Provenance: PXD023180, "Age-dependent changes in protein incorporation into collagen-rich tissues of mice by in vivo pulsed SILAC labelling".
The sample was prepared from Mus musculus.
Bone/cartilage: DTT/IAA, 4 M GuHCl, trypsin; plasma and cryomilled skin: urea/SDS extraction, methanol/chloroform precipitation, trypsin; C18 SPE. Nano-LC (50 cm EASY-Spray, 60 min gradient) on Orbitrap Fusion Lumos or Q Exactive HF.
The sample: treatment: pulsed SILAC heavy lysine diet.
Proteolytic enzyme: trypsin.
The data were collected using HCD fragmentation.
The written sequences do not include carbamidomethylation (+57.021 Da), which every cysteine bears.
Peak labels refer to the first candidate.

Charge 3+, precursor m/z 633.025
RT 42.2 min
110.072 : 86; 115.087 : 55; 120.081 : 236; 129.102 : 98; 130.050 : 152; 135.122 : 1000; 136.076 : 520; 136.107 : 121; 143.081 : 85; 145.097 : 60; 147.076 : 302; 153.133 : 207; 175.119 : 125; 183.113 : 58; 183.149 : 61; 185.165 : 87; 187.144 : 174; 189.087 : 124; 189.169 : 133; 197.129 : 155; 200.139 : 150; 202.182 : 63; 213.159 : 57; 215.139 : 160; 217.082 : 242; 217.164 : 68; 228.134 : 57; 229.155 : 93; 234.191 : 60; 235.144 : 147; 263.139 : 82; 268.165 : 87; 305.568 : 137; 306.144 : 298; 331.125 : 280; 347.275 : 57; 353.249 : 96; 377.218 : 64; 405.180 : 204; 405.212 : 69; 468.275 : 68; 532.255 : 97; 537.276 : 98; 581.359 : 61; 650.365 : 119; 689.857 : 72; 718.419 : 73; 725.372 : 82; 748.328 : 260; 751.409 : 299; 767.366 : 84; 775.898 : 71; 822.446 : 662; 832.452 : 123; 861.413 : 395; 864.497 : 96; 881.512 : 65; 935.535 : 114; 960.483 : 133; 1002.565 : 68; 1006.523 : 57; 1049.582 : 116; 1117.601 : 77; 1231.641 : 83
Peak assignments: y1 = 153.133, y3 = 353.249, y4 = 468.275, y5 = 581.359, y6 = 718.419, y9 = 1002.565, y10 = 1117.601, y11 = 1231.641, y12^2 = 689.857, y13^2 = 725.372, y14^2 = 775.898, b2 = 234.191, b3 = 347.275, y1-H2O = 135.122, y1-NH3 = 136.107, b2-NH3 = 217.164, Imm-H = 110.072, Imm-F = 120.081
Interpretation: K(+6)VITAFNDGLNHLDSLK(+6)
Confidence in the match: 99%
Lower-ranked matches: none
Modified residues: a heavy SILAC label on K1 and a heavy SILAC label on K17
Formula: C72[13C]12H137N23O26
Bond coverage: 12 of 16
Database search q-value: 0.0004
Residues the ladder does not order: K1-V2, G9-N11, S15-L16